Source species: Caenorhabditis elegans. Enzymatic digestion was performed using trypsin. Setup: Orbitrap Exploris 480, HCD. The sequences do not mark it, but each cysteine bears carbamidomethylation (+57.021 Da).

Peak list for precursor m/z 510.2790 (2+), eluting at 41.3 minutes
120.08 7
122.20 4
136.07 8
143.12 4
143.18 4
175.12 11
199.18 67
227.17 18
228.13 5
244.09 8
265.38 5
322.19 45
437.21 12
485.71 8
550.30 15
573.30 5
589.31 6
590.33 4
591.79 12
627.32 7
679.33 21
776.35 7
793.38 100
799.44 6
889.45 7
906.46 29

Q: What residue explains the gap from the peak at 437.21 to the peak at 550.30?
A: Taking the difference yields 113.09, in agreement with leucine or isoleucine (L/I), residue mass 113.08.

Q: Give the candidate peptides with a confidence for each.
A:
#1 ILNELDFR, probability 99%

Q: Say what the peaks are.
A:
793.38: y6
199.18: a2
322.19: y2
906.46: y7
679.33: y5
227.17: b2
550.30: y4
437.21: y3
175.12: y1
244.09: internal NE
120.08: immonium F
776.35: y6-NH3
228.13: internal LN

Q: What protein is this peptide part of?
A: F-box domain-containing protein (fbxa-153, O62012), residues 83 to 90.

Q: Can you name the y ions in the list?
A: y1, y2, y3, y4, y5, y6 and y7.

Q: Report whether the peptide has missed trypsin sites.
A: Zero.